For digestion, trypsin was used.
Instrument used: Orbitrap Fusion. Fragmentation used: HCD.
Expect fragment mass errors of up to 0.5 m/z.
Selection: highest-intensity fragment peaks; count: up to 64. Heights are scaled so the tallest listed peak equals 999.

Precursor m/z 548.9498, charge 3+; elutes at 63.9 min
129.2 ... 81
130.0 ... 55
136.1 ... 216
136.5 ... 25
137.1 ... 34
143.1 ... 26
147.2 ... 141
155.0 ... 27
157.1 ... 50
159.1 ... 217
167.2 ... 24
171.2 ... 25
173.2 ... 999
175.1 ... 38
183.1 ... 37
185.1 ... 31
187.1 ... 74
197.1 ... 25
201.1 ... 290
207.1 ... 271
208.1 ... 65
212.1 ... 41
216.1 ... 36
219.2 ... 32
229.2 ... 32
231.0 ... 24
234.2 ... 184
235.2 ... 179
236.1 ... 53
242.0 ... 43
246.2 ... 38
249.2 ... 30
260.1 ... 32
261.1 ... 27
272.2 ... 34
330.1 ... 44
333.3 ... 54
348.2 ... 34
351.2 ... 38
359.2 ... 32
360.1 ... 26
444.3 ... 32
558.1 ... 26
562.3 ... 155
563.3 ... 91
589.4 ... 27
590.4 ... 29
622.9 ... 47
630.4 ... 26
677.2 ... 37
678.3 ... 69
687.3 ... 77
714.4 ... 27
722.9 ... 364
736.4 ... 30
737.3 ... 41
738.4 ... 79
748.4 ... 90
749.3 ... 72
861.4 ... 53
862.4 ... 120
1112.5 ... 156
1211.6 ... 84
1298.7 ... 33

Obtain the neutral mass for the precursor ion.
The m/z less the proton mass (1.00728), all multiplied by 3, is 1643.828 Da.

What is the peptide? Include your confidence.
  SIAEELDRTPAEVSK [confident, 99%]

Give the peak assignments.
147.2 (y1 +K); 234.2 (y2 +S); 333.3 (y3 +V); 167.2 (y3^2); 630.4 (y6 +PAE); 622.9 (y11^2); 687.3 (y12^2 +E); 722.9 (y13^2 +A); 201.1 (b2 +SI); 272.2 (b3 +A); 1112.5 (b10); 129.2 (y1-18); 216.1 (y2-18); 183.1 (b2-18); 173.2 (a2)

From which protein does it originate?
DNA damage-binding protein 1 (AB1Y20_023502, A0AB34JEM3), residues 1178 to 1192.